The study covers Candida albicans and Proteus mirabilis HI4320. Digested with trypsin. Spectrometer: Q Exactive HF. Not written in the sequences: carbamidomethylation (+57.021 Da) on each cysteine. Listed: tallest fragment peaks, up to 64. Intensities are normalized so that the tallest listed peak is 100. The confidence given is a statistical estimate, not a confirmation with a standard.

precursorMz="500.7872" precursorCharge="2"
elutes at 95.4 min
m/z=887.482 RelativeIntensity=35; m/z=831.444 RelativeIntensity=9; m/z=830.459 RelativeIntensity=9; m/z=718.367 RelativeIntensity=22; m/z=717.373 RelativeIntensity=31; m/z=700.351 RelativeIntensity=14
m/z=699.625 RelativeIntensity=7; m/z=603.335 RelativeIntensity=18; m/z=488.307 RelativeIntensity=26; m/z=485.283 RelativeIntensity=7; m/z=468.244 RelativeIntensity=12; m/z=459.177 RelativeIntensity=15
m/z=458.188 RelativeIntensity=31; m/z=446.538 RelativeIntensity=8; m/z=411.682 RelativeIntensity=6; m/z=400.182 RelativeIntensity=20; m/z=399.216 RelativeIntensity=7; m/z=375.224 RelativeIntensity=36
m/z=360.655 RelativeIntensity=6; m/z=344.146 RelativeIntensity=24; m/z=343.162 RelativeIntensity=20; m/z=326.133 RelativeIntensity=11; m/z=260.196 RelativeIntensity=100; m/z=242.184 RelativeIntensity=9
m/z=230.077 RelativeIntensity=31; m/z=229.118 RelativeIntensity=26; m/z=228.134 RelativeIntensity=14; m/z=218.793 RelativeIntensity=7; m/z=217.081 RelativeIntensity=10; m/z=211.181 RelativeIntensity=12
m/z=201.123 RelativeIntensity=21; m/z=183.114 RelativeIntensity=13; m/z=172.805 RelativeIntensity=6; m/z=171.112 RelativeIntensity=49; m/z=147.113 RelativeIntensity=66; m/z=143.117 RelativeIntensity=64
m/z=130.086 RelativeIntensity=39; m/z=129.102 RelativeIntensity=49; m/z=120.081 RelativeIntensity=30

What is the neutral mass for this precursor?
The value is 999.560 Da, the product of (m/z − 1.00728) and 2.

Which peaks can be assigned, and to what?
y1 (147.113), y2 (260.196), y3 (375.224), y4 (488.307), y5 (603.335), y6 (717.373), y7 (830.459), y8 (887.482), b2 (171.112), y1-H2O (129.102), y1-NH3 (130.086), y2-H2O (242.184), y6-NH3 (700.351), a2 (143.117), int(DL-CO) (201.123), int(LN) (228.134), int(DL) (229.118), int(ND) (230.077), int(LND) (343.162), int(DLD) (344.146), int(GLND) (400.182), int(NDLD) (458.188)

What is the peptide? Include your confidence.
LGLNDLDLK, secure

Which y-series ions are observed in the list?
y1, y2, y3, y4, y5, y6, y7 and y8.

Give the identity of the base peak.
That's y2 at m/z 260.196, in other words the last 2 residues (LK), charge 1+.

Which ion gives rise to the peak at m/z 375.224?
It is y3 at m/z 375.224: the last 3 residues (DLK), charge 1+.

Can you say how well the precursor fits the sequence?
The computed m/z is 500.7873; the error is therefore -0.2 ppm.